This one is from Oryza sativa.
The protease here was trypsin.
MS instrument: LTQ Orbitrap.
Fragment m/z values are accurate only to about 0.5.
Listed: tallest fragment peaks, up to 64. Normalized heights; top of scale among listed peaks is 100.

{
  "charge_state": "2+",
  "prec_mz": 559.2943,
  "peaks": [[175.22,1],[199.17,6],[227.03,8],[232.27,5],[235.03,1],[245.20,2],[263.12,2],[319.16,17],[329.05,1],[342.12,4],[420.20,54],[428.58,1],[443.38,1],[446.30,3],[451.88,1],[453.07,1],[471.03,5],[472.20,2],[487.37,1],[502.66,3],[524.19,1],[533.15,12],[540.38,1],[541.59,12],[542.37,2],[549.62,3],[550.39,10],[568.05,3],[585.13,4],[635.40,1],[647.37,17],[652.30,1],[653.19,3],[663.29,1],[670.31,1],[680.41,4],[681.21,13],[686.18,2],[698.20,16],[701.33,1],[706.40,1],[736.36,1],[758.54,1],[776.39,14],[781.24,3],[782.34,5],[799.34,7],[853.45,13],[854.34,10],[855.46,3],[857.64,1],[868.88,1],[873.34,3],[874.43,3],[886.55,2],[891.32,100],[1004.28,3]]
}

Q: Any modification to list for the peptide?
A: No reportable modification.

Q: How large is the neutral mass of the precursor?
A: With 1.00728 as the proton mass, (m/z − 1.00728) × 2 = 1116.574 Da.

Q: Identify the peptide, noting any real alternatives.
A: LLDENITSGR
Probability: 99%

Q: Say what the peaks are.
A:
a2: 199.17
b2: 227.03
y2: 232.27
y3: 319.16
b3: 342.12
y4: 420.20
y8(2+): 446.30
b4: 471.03
b4 M+1: 472.20
y9(2+): 502.66
y5: 533.15
prec-H2O(2+): 550.39
b5-NH3: 568.05
b5: 585.13
y6: 647.37
b6-H2O: 680.41
b6-NH3: 681.21
b6: 698.20
y7: 776.39
b7-H2O: 781.24
b7-NH3: 782.34
b7: 799.34
y8-H2O: 873.34
y8: 891.32
y9: 1004.28

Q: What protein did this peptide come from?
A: Os11g0532200 protein (Os11g0532200, A0A979HJ44), residues 42 to 51.